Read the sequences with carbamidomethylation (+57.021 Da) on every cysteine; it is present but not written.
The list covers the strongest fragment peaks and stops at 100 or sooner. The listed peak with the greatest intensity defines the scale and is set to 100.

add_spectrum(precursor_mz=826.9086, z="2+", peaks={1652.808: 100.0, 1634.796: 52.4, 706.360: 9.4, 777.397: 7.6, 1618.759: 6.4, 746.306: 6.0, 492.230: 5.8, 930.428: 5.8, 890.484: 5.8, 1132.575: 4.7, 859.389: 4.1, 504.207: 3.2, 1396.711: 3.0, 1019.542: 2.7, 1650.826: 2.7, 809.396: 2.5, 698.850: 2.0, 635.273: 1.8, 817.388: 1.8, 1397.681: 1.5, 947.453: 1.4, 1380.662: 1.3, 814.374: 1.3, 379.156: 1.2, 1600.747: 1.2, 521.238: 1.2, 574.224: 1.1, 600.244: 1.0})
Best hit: QQYTNQLAK[+86.0368]ETDK
Probability correct: 90%
Other candidates: none close
PTMs: hydroxyisobutyrylation on K9
Monoisotopic mass: 1651.8053 Da
Error: -1.6 ppm
Bonds covered: 7 of 12
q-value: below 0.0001
Protein: Syntaxin-7 (Stx7, O70439)
Position in protein: 56-68
Taxon: Mus musculus
Precursor neutral mass: 1651.803 Da
Order not shown by the fragments: Y3-T4, E10-K13
Identified fragments:
492.230  y(4)
504.207  b(4)-NH3
521.238  b(4)
635.273  b(5)
698.850  y(11)^2+
706.360  y(5)
746.306  b(6)-NH3
777.397  y(6)
859.389  b(7)-NH3
890.484  y(7)
930.428  b(8)-NH3
947.453  b(8)
1132.575  y(9)
1396.711  y(11)
1652.808  prec

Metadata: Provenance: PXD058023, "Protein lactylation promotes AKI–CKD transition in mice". Taxon: Mus musculus. Digestion of the proteins employed trypsin. The peptides were measured on timsTOF Pro. Fragment peaks have been charge-reduced to 1+ wherever their charge could be determined.